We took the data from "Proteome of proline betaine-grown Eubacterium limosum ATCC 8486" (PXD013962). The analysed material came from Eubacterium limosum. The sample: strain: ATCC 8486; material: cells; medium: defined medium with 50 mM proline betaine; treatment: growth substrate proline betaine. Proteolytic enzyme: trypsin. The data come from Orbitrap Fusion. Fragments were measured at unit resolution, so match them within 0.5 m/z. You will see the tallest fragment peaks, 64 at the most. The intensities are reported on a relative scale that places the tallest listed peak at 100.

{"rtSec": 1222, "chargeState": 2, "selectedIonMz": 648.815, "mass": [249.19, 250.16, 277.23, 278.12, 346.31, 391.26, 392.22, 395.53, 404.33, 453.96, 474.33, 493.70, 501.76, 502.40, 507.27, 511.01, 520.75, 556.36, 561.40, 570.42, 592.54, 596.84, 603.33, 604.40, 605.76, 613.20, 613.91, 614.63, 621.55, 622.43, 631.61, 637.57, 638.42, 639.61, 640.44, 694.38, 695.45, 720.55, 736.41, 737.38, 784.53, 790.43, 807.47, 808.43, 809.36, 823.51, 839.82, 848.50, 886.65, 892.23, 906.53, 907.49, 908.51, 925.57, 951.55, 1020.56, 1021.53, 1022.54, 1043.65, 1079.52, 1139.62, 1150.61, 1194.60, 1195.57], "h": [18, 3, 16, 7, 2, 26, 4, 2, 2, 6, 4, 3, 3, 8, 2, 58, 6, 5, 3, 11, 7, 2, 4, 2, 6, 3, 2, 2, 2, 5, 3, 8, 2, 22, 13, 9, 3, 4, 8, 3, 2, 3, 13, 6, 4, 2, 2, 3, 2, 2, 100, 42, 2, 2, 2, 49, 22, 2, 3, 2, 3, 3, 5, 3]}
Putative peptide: IYNPDGYQQAK, 0.99
Formula: C58H85N15O19
Theoretical neutral mass: 1295.6146 Da
Share of listed intensity explained: 70%
Backbone bonds with an ion: 8 of 10
Neutral mass: 1295.615 Da
Residues whose order the peaks leave open: P4-D5, G6-Y7
Identified fragments: 249.19: a_2; 277.23: b_2; 346.31: y_3; 391.26: b_3; 392.22: b_3 isotope; 453.96: y_8 2+; 474.33: y_4; 511.01: y_9 2+; 592.54: y_10 2+; 603.33: b_5; 604.40: b_5 isotope; 639.61: precursor-H2O 2+; 694.38: y_6; 695.45: y_6 isotope; 823.51: b_7; 906.53: y_8; 907.49: y_8 isotope; 951.55: b_8; 1020.56: y_9; 1021.53: y_9 isotope; 1079.52: b_9; 1150.61: b_10